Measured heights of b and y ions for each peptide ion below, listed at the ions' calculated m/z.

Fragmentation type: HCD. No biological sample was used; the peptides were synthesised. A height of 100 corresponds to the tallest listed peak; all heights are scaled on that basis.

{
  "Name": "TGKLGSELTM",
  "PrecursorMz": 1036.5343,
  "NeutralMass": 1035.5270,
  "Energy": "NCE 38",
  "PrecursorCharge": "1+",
  "ions": [[150.058, 5, "y1+"], [159.076, 16, "b2+"], [251.106, 12, "y2+"], [287.171, 51, "b3+"], [400.255, 100, "b4+"], [457.277, 23, "b5+"], [544.309, 15, "b6+"], [673.352, 24, "b7+"]]
}

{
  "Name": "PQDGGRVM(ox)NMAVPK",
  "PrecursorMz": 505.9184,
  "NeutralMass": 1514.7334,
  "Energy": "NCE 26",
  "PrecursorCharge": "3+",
  "ions": [[147.113, 10, "y1+"], [226.119, 23, "b2+"], [244.166, 100, "y2+"], [341.146, 8, "b3+"], [343.234, 4, "y3+"], [486.222, 9, "b9++"], [551.742, 17, "b10++"], [587.261, 62, "b11++"], [588.305, 14, "y11++"], [636.795, 30, "b12++"], [645.818, 67, "y12++"], [709.848, 54, "y13++"], [710.358, 37, "b7+"], [857.393, 1, "b8+"], [1173.514, 5, "b11+"]]
}

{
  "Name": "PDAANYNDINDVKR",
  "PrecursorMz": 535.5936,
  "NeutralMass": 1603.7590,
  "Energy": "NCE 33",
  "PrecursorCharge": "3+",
  "ions": [[175.119, 44, "y1+"], [201.645, 3, "y3++"], [213.087, 44, "b2+"], [259.158, 4, "y4++"], [284.124, 37, "b3+"], [303.214, 12, "y2+"], [316.180, 6, "y5++"], [355.161, 28, "b4+"], [372.722, 6, "y6++"], [402.282, 28, "y3+"], [469.204, 36, "b5+"], [487.257, 4, "y8++"], [517.309, 26, "y4+"], [568.788, 6, "y9++"], [631.352, 100, "y5+"], [632.267, 8, "b6+"], [744.436, 22, "y6+"], [746.310, 5, "b7+"], [859.463, 24, "y7+"], [861.337, 19, "b8+"], [973.506, 26, "y8+"]]
}

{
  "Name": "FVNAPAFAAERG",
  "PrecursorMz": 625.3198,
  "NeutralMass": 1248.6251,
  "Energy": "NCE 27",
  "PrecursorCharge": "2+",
  "ions": [[232.140, 2, "y2+"], [247.144, 26, "b2+"], [361.183, 47, "y3+"], [361.185, 47, "y7++"], [361.187, 47, "b3+"], [409.711, 27, "y8++"], [432.220, 23, "y4+"], [432.224, 23, "b4+"], [445.230, 3, "y9++"], [502.251, 2, "y10++"], [503.257, 6, "y5+"], [529.277, 1, "b5+"], [551.786, 1, "y11++"], [600.314, 1, "b6+"], [650.326, 7, "y6+"], [721.363, 6, "y7+"], [747.382, 1, "b7+"], [818.416, 100, "y8+"], [818.420, 100, "b8+"], [889.453, 14, "y9+"], [889.457, 14, "b9+"], [1003.496, 39, "y10+"], [1102.564, 1, "y11+"]]
}

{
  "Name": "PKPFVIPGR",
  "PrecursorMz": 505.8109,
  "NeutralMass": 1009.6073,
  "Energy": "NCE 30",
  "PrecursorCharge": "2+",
  "ions": [[175.119, 3, "y1+"], [226.155, 29, "b2+"], [329.193, 8, "y3+"], [393.237, 41, "y7++"], [442.277, 6, "y4+"], [457.285, 11, "y8++"], [541.346, 15, "y5+"], [569.345, 1, "b5+"], [688.414, 10, "y6+"], [785.467, 100, "y7+"], [913.562, 1, "y8+"]]
}

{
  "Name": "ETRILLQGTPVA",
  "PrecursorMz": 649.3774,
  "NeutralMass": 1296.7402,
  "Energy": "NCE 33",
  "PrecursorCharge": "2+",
  "ions": [[189.123, 8, "y2+"], [231.098, 1, "b2+"], [286.176, 100, "y3+"], [363.729, 2, "b6++"], [387.199, 4, "b3+"], [427.758, 5, "b7++"], [444.245, 1, "y5+"], [456.269, 5, "b8++"], [500.283, 3, "b4+"], [506.793, 5, "b9++"], [534.332, 1, "y10++"], [555.319, 3, "b10++"], [572.304, 1, "y6+"], [604.854, 1, "b11++"], [613.367, 11, "b5+"], [726.451, 18, "b6+"], [854.509, 18, "b7+"], [911.531, 11, "b8+"], [1012.579, 53, "b9+"], [1067.657, 1, "y10+"]]
}

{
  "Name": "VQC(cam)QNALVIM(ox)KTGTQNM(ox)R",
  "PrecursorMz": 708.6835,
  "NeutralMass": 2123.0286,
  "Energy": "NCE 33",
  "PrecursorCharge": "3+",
  "ions": [[175.119, 14, "y1+"], [228.134, 100, "b2+"], [388.165, 21, "b3+"], [436.197, 5, "y3+"], [476.237, 10, "y8++"], [549.755, 21, "y9++"], [564.256, 11, "y4+"], [606.297, 39, "y10++"], [655.831, 23, "y11++"], [665.304, 5, "y5+"], [701.304, 4, "b6+"], [712.373, 28, "y12++"], [722.325, 44, "y6+"], [747.892, 20, "y13++"], [804.913, 28, "y14++"], [814.388, 9, "b7+"], [823.373, 63, "y7+"], [868.943, 21, "y15++"], [913.456, 5, "b8+"], [948.958, 62, "y16++"], [951.468, 39, "y8+"], [1098.503, 22, "y9+"], [1173.575, 4, "b10+"], [1211.587, 22, "y10+"], [1310.656, 11, "y11+"]]
}

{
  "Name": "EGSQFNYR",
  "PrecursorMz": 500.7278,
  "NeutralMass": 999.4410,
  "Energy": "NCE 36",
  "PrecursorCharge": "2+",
  "ions": [[175.119, 28, "y1+"], [187.071, 5, "b2+"], [338.182, 35, "y2+"], [436.206, 4, "y7++"], [452.225, 60, "y3+"], [599.294, 100, "y4+"], [727.352, 19, "y5+"], [814.384, 15, "y6+"], [871.406, 14, "y7+"]]
}

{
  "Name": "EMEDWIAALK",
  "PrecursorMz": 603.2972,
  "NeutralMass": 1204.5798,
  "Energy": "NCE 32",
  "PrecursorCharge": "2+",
  "ions": [[147.113, 47, "y1+"], [260.197, 36, "y2+"], [261.090, 20, "b2+"], [331.234, 46, "y3+"], [351.221, 3, "y6++"], [390.133, 2, "b3+"], [402.271, 100, "y4+"], [505.160, 1, "b4+"], [515.355, 69, "y5+"], [538.776, 2, "y9++"], [691.239, 2, "b5+"], [701.434, 51, "y6+"], [804.323, 1, "b6+"], [816.461, 64, "y7+"], [945.504, 65, "y8+"], [1076.544, 4, "y9+"]]
}

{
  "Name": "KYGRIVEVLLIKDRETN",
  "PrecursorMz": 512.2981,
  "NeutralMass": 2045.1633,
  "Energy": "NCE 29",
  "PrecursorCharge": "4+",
  "ions": [[133.061, 48, "y1+"], [234.108, 2, "y2+"], [359.224, 1, "b6++"], [381.691, 12, "y6++"], [423.745, 1, "b7++"], [438.233, 9, "y7++"], [473.279, 10, "b8++"], [494.775, 3, "y8++"], [509.980, 3, "b13+++"], [519.252, 5, "y4+"], [529.821, 26, "b9++"], [551.317, 3, "y9++"], [585.676, 22, "y15+++"], [586.364, 27, "b10++"], [600.851, 2, "y10++"], [605.028, 2, "b15+++"], [638.711, 3, "b16+++"], [640.030, 100, "y16+++"], [642.906, 3, "b11++"], [762.374, 24, "y6+"], [771.448, 1, "y13++"], [875.458, 6, "y7+"], [988.542, 2, "y8+"], [1058.636, 2, "b9+"]]
}

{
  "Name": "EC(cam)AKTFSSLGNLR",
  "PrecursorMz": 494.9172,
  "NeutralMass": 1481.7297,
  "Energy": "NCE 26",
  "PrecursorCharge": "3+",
  "ions": [[175.119, 2, "y1+"], [286.679, 8, "y5++"], [288.203, 2, "y2+"], [290.081, 3, "b2+"], [330.195, 3, "y6++"], [361.118, 1, "b3+"], [369.168, 1, "b6++"], [373.711, 2, "y7++"], [402.246, 7, "y3+"], [412.684, 1, "b7++"], [456.200, 1, "b8++"], [459.267, 100, "y4+"], [561.817, 4, "y10++"], [572.352, 24, "y5+"], [590.260, 1, "b5+"], [597.336, 11, "y11++"], [659.383, 19, "y6+"], [677.351, 3, "y12++"], [737.329, 2, "b6+"], [746.416, 10, "y7+"], [824.361, 1, "b7+"], [911.393, 3, "b8+"], [994.532, 3, "y9+"]]
}

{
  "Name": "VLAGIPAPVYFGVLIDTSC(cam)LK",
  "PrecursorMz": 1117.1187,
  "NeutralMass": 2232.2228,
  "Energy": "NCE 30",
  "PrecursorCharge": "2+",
  "ions": [[147.113, 3, "y1+"], [213.160, 31, "b2+"], [260.197, 3, "y2+"], [284.197, 13, "b3+"], [341.218, 100, "b4+"], [420.228, 6, "y3+"], [454.302, 16, "b5+"], [507.260, 15, "y4+"], [551.355, 2, "b6+"], [608.307, 22, "y5+"], [622.392, 3, "b7+"], [708.366, 1, "y12++"], [723.334, 23, "y6+"], [806.426, 15, "y14++"], [836.418, 20, "y7+"], [841.945, 2, "y15++"], [890.471, 9, "y16++"], [947.013, 1, "y17++"], [949.502, 30, "y8+"], [1048.571, 8, "y9+"], [1105.592, 33, "y10+"], [1252.661, 23, "y11+"], [1415.724, 24, "y12+"], [1514.792, 3, "y13+"], [1611.845, 25, "y14+"], [1682.882, 3, "y15+"], [1779.935, 42, "y16+"]]
}

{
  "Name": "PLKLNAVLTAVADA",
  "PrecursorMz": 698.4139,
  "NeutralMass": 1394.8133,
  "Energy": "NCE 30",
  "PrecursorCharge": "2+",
  "ions": [[205.082, 68, "y2+"], [211.144, 15, "b2+"], [276.119, 37, "y3+"], [339.239, 15, "b3+"], [368.739, 3, "b7++"], [375.187, 16, "y4+"], [425.281, 7, "b8++"], [446.225, 4, "y5+"], [452.323, 8, "b4+"], [475.805, 34, "b9++"], [511.324, 100, "b10++"], [547.272, 7, "y6+"], [560.858, 29, "b11++"], [566.366, 10, "b5+"], [596.377, 5, "b12++"], [637.403, 28, "b6+"], [653.890, 30, "b13++"], [660.356, 7, "y7+"], [736.472, 56, "b7+"], [849.556, 45, "b8+"], [950.603, 24, "b9+"], [1021.640, 82, "b10+"], [1120.709, 35, "b11+"], [1191.746, 11, "b12+"]]
}

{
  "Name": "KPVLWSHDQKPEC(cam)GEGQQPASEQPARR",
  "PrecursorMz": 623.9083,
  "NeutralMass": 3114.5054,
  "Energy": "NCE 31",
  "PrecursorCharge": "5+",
  "ions": [[175.119, 4, "y1+"], [226.155, 2, "b2+"], [250.159, 1, "y4++"], [314.188, 4, "y5++"], [325.223, 1, "b3+"], [337.849, 12, "y9+++"], [378.709, 1, "y6++"], [422.225, 5, "y7++"], [423.222, 1, "y11+++"], [424.742, 2, "b7++"], [438.307, 1, "b4+"], [457.744, 8, "y8++"], [482.589, 1, "b12+++"], [499.310, 3, "y4+"], [506.270, 100, "y9++"], [535.933, 1, "b13+++"], [546.285, 3, "b9++"], [557.594, 1, "y15+++"], [570.299, 18, "y10++"], [597.954, 4, "b15+++"], [610.333, 2, "b10++"], [616.961, 3, "b16+++"], [627.369, 1, "y5+"], [632.959, 7, "y17+++"], [634.329, 4, "y11++"], [659.648, 9, "b17+++"], [662.839, 17, "y12++"], [675.657, 2, "y18+++"], [702.334, 4, "b18+++"], [711.419, 2, "b6+"], [718.343, 2, "y19+++"], [727.361, 4, "y13++"], [755.871, 7, "y14++"], [756.686, 6, "y20+++"], [802.372, 5, "y21+++"], [803.396, 3, "b13++"], [831.383, 8, "y22+++"], [831.906, 1, "b14++"], [835.887, 5, "y15++"], [893.409, 6, "y23+++"], [896.428, 3, "b15++"], [900.408, 2, "y16++"], [924.939, 4, "b16++"], [931.104, 5, "y24+++"], [948.935, 9, "y17++"], [963.505, 1, "b8+"], [988.968, 5, "b17++"], [1052.997, 1, "b18++"], [1091.563, 2, "b9+"]]
}